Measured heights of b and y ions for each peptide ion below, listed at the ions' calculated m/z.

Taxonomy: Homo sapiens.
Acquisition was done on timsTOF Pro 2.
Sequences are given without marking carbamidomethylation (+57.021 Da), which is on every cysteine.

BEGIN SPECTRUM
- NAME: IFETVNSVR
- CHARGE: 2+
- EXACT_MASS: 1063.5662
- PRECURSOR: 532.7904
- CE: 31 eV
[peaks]
361.219   143 y3 / 475.262   319 y4 / 574.331   168 y5 / 675.378   301 y6 / 704.361   275 b6 / 791.393   296 b7 / 804.421   999 y7 / 951.489   423 y8
END SPECTRUM

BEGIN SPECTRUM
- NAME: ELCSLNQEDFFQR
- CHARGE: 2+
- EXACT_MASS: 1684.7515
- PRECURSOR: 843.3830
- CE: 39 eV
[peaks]
243.134   221 b2 / 303.178   999 y2 / 403.165   131 b3 / 450.246   340 y3 / 490.197   247 b4 / 597.314   319 y4 / 603.281   240 b5 / 712.341   342 y5 / 717.324   427 b6 / 841.384   198 y6
845.382   342 b7 / 969.442   124 y7 / 974.425   293 b8 / 1083.485   234 y8 / 1283.601   296 y10 / 1443.632   178 y11
END SPECTRUM

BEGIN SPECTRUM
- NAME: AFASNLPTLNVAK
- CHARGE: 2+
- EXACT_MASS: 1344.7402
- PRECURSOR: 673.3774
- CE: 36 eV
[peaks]
219.113   173 b2 / 290.150   212 b3 / 377.182   322 b4 / 491.225   173 b5 / 544.345   176 y5 / 604.309   153 b6 / 645.393   256 y6 / 742.446   999 y7 / 855.530   421 y8 / 969.573   271 y9
1056.605   215 y10 / 1127.642   338 y11 / 1128.605   124 b11 / 1199.642   256 b12
END SPECTRUM

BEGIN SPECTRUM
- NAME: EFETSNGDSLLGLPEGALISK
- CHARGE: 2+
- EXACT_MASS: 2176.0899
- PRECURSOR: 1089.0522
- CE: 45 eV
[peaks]
588.372   747 y6 / 814.467   969 y8 / 880.332   459 b8 / 967.364   999 b9 / 984.572   570 y10
END SPECTRUM

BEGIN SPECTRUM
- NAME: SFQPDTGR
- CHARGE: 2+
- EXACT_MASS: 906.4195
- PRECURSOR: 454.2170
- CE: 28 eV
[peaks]
235.108   342 b2 / 448.215   328 y4 / 545.268   999 y5 / 575.246   441 b5 / 673.326   425 y6
END SPECTRUM